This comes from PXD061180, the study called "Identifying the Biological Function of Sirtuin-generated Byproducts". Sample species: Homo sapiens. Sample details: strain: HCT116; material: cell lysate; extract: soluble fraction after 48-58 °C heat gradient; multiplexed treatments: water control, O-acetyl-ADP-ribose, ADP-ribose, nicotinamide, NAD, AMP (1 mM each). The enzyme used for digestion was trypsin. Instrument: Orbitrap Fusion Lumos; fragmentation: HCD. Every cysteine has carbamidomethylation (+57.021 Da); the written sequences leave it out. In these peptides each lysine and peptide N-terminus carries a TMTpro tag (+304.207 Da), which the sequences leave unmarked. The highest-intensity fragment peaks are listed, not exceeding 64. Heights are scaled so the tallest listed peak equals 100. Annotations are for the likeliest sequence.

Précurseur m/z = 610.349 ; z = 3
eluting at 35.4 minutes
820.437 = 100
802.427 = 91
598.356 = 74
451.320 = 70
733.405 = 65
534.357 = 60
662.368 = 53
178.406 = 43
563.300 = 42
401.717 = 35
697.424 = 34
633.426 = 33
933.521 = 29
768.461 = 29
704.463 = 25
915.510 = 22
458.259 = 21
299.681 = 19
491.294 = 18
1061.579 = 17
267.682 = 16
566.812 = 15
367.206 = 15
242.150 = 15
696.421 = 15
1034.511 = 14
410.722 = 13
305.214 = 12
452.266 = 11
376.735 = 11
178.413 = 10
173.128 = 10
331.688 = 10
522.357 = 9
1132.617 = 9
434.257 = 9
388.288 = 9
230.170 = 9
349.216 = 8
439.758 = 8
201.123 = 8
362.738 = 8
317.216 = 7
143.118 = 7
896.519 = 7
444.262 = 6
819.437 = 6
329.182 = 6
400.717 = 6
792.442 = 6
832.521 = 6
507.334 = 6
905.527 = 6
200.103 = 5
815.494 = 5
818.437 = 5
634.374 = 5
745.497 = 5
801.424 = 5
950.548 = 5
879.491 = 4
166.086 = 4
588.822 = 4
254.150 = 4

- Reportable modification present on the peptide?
  Yes, the following: oxidation on M10.

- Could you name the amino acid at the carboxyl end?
  That is lysine (K).

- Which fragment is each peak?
  y1 +K 451.32, y2 +M[Oxidation] 598.36, y2^2 299.68, y3 +V 697.42, y3^2 349.22, y4 +A 768.46, y5 +Q 896.52, b1 +E 434.26, b2 +E 563.30, b3 +V 662.37, b4 +A 733.41, b5 +S 820.44, b6 +L 933.52, b7 +Q 1061.58, b8 +A 1132.62, y2-CH4SO 534.36, y2-CH4SO^2 267.68, y3-CH4SO 633.43, y3-CH4SO^2 317.22, y4-CH4SO 704.46, y5-CH4SO 832.52, y5-NH3 879.49, b5-H2O 802.43, b6-H2O 915.51, a3 634.37, a5 792.44, a6 905.53, int(SL-CO) 173.13, int(QA) 200.10, int(SL) 201.12, int(LQ) 242.15, int(SLQ) 329.18, whole tag 305.21

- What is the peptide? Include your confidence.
  1. EEVASLQAVM[Oxidation]K 0.99